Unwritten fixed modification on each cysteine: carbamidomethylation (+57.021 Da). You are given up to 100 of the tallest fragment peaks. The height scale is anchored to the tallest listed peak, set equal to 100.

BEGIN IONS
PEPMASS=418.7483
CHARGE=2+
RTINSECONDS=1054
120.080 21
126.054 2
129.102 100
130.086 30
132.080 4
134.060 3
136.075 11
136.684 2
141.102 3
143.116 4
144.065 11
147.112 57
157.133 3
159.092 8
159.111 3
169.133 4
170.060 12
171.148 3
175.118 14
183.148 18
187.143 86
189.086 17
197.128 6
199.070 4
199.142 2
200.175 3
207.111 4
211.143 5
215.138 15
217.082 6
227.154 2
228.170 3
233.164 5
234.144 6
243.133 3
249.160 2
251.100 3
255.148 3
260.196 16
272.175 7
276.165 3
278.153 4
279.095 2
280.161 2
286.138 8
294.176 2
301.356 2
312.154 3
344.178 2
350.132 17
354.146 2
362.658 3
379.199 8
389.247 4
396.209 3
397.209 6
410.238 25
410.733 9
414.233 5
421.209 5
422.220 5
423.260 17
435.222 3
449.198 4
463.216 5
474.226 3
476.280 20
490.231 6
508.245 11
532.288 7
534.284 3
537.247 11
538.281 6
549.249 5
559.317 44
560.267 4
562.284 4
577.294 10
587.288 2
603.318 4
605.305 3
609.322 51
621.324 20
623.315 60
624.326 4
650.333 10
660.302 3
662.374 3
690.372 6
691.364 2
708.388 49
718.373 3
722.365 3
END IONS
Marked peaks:
- 147.112: y1
- 260.196: y2
- 423.260: y3
- 538.281: y4
- 609.322: y5
- 708.388: y6
- 228.170: b2
- 414.233: b4
- 577.294: b5
- 690.372: b6
- 129.102: y1-H2O
- 130.086: y1-NH3
- 691.364: y6-NH3
- 211.143: b2-NH3
- 397.209: b4-NH3
- 560.267: b5-NH3
- 200.175: a2
- 286.138: VAD internal
- 350.132: ADY internal
- 449.198: VADY internal
- 463.216: ADYL internal
- 136.075: Y immonium
Peptide call: KVADYLK (confidence 0.99)
PTMs: none; Chemical formula: C39H65N9O11; Precursor mass error: +2.0 ppm; Bonds covered: 6 of 6; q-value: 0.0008; Observed mass: 835.482 Da

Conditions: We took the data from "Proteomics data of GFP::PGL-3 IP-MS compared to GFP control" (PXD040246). The sample is from Caenorhabditis elegans. enzyme=trypsin. Note that the data were acquired on Orbitrap Exploris 480 with HCD fragmentation.